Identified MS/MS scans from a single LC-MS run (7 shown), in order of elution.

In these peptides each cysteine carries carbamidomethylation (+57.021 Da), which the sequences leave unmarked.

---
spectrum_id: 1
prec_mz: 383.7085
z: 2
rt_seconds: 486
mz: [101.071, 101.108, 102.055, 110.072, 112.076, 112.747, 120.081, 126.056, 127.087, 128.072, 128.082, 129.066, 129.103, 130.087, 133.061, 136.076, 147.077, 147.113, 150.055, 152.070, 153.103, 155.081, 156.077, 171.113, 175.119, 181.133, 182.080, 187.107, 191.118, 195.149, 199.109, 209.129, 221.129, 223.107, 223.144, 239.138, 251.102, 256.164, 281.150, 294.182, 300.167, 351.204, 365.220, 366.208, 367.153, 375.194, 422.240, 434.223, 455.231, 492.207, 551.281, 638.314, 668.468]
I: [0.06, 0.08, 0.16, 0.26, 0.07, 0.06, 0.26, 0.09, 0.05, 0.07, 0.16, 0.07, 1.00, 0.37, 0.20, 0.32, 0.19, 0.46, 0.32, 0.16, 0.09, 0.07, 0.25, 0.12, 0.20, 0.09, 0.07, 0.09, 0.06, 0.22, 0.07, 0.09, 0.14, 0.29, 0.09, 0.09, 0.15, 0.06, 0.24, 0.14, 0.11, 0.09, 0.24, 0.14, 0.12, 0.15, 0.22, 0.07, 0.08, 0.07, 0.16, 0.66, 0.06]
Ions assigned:
147.113	y1 +K
294.182	y2 +F
351.204	y3 +G
422.240	y4 +A
551.281	y5 +E
638.314	y6 +S
129.103	y1-H2O
130.087	y1-NH3
199.109	b2-NH3
101.108	a1
375.194	parent-NH3++
102.055	immonium E
120.081	immonium F
Top candidate: KSEAGFK (prob. 99%)
Calculated monoisotopic mass: 765.4021 Da
Backbone bonds with an ion: 6 of 6

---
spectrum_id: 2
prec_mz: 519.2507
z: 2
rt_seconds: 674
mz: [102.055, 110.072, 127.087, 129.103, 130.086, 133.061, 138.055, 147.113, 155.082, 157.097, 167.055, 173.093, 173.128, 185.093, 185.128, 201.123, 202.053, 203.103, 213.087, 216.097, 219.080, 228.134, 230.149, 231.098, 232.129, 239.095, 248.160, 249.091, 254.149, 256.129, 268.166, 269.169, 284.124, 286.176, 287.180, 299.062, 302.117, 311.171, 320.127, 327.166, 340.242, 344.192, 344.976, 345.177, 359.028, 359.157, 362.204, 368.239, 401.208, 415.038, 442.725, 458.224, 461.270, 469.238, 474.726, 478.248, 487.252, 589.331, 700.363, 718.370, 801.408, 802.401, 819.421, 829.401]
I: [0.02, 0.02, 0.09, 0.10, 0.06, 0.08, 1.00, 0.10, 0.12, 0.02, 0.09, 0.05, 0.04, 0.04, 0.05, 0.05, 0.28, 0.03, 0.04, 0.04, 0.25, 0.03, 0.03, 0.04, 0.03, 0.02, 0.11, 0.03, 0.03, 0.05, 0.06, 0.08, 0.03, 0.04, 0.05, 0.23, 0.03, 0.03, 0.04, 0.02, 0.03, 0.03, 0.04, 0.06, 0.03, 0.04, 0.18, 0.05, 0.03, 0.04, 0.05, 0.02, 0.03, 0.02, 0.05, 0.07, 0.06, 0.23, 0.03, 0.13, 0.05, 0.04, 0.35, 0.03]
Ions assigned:
147.113	y1 +K
248.160	y2 +T
362.204	y3 +N
461.270	y4 +V
589.331	y6 +AG
718.370	y7 +E
819.421	y8 +T
219.080	b2 +AM(ox)
320.127	b3 +T
129.103	y1-H2O
130.086	y1-NH3
230.149	y2-H2O
344.192	y3-H2O
345.177	y3-NH3
700.363	y7-H2O
801.408	y8-H2O
802.401	y8-NH3
401.208	y8-H2O++
474.726	y9-H2O++
155.082	b2-CH4SO
256.129	b3-CH4SO
302.117	b3-H2O
487.252	parent-CH4SO++
228.134	int(AGV)
359.157	int(TEAG)
102.055	immonium E
Top candidate: AM(ox)TEAGVNTK (prob. 99%)
Calculated monoisotopic mass: 1036.4859 Da
Backbone bonds with an ion: 7 of 9

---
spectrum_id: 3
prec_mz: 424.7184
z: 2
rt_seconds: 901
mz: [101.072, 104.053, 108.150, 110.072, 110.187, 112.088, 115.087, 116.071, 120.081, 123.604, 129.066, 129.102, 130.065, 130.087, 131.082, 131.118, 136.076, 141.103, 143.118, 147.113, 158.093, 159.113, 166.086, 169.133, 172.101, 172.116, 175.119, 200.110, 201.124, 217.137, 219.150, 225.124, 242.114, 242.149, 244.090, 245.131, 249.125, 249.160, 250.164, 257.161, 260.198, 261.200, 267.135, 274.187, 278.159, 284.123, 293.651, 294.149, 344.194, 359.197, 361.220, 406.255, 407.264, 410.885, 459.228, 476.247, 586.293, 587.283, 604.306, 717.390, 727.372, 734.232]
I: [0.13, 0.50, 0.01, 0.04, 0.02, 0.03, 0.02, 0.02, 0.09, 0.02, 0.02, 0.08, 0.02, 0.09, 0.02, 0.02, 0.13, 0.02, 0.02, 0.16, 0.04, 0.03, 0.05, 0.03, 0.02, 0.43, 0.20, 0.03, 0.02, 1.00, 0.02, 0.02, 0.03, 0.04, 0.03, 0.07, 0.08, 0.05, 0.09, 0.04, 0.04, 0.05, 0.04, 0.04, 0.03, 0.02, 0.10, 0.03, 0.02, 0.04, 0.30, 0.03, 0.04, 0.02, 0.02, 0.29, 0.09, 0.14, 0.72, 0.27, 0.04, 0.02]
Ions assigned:
175.119	y1 +R
274.187	y2 +V
361.220	y3 +S
476.247	y4 +D
604.306	y5 +Q
717.390	y6 +L
359.197	y6++
245.131	b2 +ML
158.093	y1-NH3
257.161	y2-NH3
344.194	y3-NH3
586.293	y5-H2O
587.283	y5-NH3
293.651	y5-H2O++
217.137	a2
242.149	int(LQ)
101.072	immonium Q
104.053	immonium M
112.088	immonium R-NH3
Top candidate: MLQDSVR (prob. 99%)
Calculated monoisotopic mass: 847.4222 Da
Backbone bonds with an ion: 6 of 6

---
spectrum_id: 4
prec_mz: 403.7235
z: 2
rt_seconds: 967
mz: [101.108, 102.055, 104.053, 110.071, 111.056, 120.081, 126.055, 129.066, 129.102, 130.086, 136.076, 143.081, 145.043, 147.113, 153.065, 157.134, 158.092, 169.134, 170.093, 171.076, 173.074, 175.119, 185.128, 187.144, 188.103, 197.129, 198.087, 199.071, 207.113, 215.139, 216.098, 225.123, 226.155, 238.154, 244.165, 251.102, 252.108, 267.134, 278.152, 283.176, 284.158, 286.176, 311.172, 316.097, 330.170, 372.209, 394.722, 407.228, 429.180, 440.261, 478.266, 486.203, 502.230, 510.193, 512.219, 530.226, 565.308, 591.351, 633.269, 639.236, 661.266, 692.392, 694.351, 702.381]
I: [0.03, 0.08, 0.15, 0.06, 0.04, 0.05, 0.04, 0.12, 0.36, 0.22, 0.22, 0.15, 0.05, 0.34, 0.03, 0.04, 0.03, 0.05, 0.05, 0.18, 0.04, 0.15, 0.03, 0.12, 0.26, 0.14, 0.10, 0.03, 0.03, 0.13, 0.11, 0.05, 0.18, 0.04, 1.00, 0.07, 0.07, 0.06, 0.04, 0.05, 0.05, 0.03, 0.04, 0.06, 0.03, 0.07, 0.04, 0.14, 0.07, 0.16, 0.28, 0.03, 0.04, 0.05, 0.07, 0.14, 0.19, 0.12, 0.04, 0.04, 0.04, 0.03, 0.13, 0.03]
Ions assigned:
147.113	y1 +K
244.165	y2 +P
407.228	y3 +Y
478.266	y4 +A
591.351	y5 +I
692.392	y6 +T
216.098	b2 +NT
129.102	y1-H2O
130.086	y1-NH3
226.155	y2-H2O
198.087	b2-H2O
199.071	b2-NH3
311.172	b3-H2O
188.103	a2
394.722	parent-H2O++
157.134	int(IA-CO)
185.128	int(IA)
187.144	int(TI-CO)
197.129	int(TI-H2O)
215.139	int(TI)
286.176	int(TIA)
101.108	immonium K
136.076	immonium Y
Top candidate: NTIAYPK (prob. 99%)
Calculated monoisotopic mass: 805.4334 Da
Backbone bonds with an ion: 6 of 6

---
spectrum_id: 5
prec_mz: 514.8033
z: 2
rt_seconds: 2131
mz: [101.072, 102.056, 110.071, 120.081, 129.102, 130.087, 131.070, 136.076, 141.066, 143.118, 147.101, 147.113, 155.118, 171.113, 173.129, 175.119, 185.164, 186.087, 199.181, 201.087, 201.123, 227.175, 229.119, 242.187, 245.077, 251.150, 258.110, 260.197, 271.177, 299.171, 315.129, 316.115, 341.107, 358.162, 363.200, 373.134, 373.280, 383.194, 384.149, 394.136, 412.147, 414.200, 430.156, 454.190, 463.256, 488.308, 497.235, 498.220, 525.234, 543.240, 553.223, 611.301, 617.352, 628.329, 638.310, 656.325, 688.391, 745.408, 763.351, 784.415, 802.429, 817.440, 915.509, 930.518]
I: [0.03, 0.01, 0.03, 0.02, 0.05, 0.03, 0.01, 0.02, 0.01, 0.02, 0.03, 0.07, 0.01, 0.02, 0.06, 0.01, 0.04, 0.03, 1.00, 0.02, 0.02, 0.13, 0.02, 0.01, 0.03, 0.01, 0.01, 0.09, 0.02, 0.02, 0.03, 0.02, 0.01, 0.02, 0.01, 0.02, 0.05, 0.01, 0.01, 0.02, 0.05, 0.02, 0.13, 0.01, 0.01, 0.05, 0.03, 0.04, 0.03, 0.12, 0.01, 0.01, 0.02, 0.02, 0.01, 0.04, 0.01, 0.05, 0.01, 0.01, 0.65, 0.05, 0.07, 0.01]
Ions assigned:
147.113	y1 +K
260.197	y2 +L
373.280	y3 +I
488.308	y4 +D
617.352	y5 +E
688.391	y6 +A
745.408	y7 +G
802.429	y8 +G
915.509	y9 +I
227.175	b2 +LI
656.325	b7
129.102	y1-H2O
130.087	y1-NH3
242.187	y2-H2O
784.415	y8-H2O
638.310	b7-H2O
199.181	a2
628.329	a7
143.118	int(IG-CO)
171.113	int(IG)
186.087	int(GGA)
201.087	int(AE)
201.123	int(DI-CO)
229.119	int(DI)
245.077	int(ED)
258.110	int(GAE)
299.171	int(IGGA)
315.129	int(GGAE)
316.115	int(AED)
358.162	int(EDI)
373.134	int(GAED)
102.056	immonium E
Top candidate: LIGGAEDILK (prob. 99%)
Calculated monoisotopic mass: 1027.5914 Da
Backbone bonds with an ion: 9 of 9

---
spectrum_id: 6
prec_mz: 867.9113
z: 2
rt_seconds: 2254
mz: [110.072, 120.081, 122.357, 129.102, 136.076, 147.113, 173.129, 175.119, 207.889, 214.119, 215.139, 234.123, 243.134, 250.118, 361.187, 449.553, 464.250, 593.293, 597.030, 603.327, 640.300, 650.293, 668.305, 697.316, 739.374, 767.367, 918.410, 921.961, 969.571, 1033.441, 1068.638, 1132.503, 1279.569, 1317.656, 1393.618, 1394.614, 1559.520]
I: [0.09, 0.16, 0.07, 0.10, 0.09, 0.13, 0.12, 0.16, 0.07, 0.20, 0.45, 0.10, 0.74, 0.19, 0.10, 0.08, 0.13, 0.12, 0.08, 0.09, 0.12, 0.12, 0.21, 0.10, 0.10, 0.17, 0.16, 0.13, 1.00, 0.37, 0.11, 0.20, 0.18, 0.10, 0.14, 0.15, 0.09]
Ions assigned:
147.113	y1 +K
464.250	y4 +GPY
593.293	y5 +E
918.410	y8 +GHM
1033.441	y9 +D
1132.503	y10 +V
1279.569	y11 +F
640.300	y11++
1393.618	y12 +N
697.316	y12++
243.134	b2 +LE
129.102	y1-H2O
215.139	a2
214.119	int(VN)
361.187	int(VNF)
110.072	immonium H
120.081	immonium F
136.076	immonium Y
1394.614	y12 M+1
Top candidate: LEVNFVDGHMEGPYK (prob. 99%)
Calculated monoisotopic mass: 1733.8083 Da
Backbone bonds with an ion: 9 of 14

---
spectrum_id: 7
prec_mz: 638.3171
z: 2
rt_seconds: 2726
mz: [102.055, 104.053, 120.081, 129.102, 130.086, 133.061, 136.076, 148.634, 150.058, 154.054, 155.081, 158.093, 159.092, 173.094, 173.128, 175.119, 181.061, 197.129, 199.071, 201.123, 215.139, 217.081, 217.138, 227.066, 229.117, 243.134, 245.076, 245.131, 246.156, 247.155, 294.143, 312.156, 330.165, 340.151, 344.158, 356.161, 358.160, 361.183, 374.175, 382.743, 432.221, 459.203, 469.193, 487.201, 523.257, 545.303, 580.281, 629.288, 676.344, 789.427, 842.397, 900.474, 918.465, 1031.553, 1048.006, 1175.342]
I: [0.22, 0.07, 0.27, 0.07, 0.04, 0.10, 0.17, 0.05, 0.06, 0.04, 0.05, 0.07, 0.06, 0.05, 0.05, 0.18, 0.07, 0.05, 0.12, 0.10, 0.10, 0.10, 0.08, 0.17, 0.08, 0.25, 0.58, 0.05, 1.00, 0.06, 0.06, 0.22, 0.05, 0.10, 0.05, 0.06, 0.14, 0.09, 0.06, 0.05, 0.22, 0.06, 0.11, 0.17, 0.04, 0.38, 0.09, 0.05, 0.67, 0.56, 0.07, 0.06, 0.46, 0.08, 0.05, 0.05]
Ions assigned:
175.119	y1 +R
246.156	y2 +A
361.183	y3 +D
432.221	y4 +A
545.303	y5 +L
676.344	y6 +M
789.427	y7 +L
918.465	y8 +E
1031.553	y9 +I
245.076	b2 +ED
358.160	b3 +I
487.201	b4 +E
158.093	y1-NH3
344.158	y3-NH3
227.066	b2-H2O
340.151	b3-H2O
469.193	b4-H2O
102.055	a1
217.081	a2
330.165	a3
201.123	int(DI-CO)
215.139	int(IE-CO)
217.138	int(LM-CO)
229.117	int(DI)
243.134	int(IE)
245.131	int(LM)
356.161	int(ELM-H2O)
374.175	int(ELM)
104.053	immonium M
Top candidate: EDIELMLADAR (prob. 99%)
Calculated monoisotopic mass: 1274.6177 Da
Backbone bonds with an ion: 9 of 10

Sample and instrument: The protease here was trypsin. Spectra from Q Exactive HF, fragmentation method HCD.